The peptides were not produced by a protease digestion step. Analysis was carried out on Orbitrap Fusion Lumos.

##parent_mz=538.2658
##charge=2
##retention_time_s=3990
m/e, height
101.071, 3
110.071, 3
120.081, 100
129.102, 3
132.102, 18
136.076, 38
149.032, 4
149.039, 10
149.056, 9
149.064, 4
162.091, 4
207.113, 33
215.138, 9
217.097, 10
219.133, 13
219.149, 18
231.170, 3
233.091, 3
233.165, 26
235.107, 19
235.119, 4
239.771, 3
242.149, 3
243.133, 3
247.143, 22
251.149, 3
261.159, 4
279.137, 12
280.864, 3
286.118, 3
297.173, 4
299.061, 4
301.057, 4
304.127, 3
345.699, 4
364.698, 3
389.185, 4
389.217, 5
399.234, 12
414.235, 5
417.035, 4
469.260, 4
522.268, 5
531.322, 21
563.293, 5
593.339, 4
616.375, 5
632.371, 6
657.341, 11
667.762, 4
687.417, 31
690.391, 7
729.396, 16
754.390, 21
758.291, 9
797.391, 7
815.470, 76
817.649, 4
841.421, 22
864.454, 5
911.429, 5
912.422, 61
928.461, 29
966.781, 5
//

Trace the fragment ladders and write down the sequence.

The neutral mass is 1074.517 Da for the 2+ precursor at m/z 538.2658.

y ladder (C-terminus first), start = water + proton (19.018):
y1 132.102: +113.084 = L/I
y2 279.137: +147.035 = M(+15.99)
y ion 657.341: +378.204 = residues not identified by this step
y ion 754.390: +97.049 = P
y ion 841.421: +87.031 = S
y ion 928.461: +87.040 = S
Beyond the last y ion, up to the whole peptide (MH+): 147.06 = F

We read the b series from the N-terminus, starting from a proton (1.007):
b2 235.107: +234.100 = a mass that would fit A + Y, or F + S, or H + P
b ion 797.391: +562.284 = residues not identified by this step
Final b -> MH+ less water: 260.12 = a mass that would fit L/I + M(+15.99), or P + Y

From these steps alone: FSSP[gap 378.204]M(ox)L. L is written for L/I.

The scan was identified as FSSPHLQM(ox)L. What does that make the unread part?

378.204 Da is HLQ, whose residues add up to 378.202.
Calculated mass 1074.517 Da; observed 1074.517 Da.

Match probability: 99%
Ions assigned:
101.07: Imm-Q
110.07: Imm-H
120.08: Imm-F
132.10: y1
207.11: a2
215.14: y2-64
217.10: b2-18
235.11: b2
279.14: y2
304.13: b3-18
389.19: y3-18
593.34: y5-64
657.34: y5
690.39: y6-64
754.39: y6
797.39: b7
841.42: y7
864.45: y8-64
911.43: y8-17
928.46: y8